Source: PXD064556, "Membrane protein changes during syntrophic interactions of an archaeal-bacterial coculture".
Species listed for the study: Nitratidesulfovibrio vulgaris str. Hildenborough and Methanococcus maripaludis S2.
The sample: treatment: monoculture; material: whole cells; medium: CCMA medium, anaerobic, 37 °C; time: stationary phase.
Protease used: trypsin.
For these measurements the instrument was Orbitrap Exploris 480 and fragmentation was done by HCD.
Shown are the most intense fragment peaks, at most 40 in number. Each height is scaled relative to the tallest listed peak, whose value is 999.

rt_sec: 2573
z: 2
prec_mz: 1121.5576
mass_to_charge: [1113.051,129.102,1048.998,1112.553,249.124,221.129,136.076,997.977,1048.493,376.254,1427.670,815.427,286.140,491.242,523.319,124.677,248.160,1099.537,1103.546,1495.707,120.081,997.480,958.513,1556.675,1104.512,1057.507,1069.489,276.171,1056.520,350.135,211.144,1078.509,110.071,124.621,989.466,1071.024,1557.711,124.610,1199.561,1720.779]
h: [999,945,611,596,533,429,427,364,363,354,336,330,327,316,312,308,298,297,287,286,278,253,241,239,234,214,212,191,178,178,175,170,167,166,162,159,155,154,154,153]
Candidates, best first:
1. TFVGENVSETLIDEYFKTK and a sodium ion in place of a proton (+21.982 Da), position not fixed by the fragments [0.90]
Species: Methanococcus maripaludis
Peak annotations:
y2 248.160
y3 376.254
y4 523.319
y6 815.427
y12 1495.707
y17++ 997.480
y18++ 1071.024
b2 249.124
b11 1199.561
b13 1427.670
b17++ 997.977
b18++ 1048.493
y1-H2O 129.102
b17-NH3++ 989.466
a2 221.129
precursor-H2O++ 1112.553
precursor-NH3++ 1113.051
FK internal 276.171
VGE internal 286.140
imm. F 120.081
imm. Y 136.076
b18++ 13C 1048.998